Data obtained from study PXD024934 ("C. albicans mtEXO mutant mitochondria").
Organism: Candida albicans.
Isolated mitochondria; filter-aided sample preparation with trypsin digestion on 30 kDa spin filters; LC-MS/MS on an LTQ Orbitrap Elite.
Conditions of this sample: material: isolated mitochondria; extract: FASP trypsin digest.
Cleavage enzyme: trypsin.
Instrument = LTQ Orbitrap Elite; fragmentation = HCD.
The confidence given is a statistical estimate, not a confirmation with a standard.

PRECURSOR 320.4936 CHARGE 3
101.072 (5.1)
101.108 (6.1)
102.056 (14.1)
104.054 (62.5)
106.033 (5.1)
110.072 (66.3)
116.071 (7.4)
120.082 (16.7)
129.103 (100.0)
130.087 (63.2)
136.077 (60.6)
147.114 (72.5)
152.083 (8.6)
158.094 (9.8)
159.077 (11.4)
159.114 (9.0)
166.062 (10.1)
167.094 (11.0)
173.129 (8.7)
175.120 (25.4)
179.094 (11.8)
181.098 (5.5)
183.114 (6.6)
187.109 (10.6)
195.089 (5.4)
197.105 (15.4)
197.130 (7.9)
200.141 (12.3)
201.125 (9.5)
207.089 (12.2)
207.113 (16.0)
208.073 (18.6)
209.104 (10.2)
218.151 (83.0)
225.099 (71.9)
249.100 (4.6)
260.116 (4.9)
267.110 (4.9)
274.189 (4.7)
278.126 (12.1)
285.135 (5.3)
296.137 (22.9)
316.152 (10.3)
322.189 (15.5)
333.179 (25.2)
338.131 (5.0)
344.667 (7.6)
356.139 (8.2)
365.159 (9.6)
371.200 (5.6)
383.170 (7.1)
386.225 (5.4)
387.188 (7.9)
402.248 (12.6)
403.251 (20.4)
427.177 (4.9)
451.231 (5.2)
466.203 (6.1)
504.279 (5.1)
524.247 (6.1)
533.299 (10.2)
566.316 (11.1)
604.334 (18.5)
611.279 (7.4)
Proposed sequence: MSHASIDAK
ID confidence: 0.99
Competing matches: nothing close
Matched intensity: 55%; Cleavages seen: 6 of 8; Source protein: Cystathionine beta-lyase (CAALFM_C200390CA, Q5ACX5); Residues: 340-348; Neutral mass: 958.459 Da
Fragment assignments: immonium K = 101.108; immonium M = 104.054; immonium H = 110.072; y1-H2O+ = 129.103; y1-NH3+ = 130.087; y1+ = 147.114; y3++ = 167.094; y2-H2O+ = 200.141; y2-NH3+ = 201.125; y2+ = 218.151; int. SHA-H2O = 278.126; int. SHA = 296.137; y3-NH3+ = 316.152; y3+ = 333.179; b3-H2O+ = 338.131; b3+ = 356.139; y7++ = 371.200; int. SHAS = 383.170; int. ASID = 387.188; b4+ = 427.177; y5+ = 533.299; y6+ = 604.334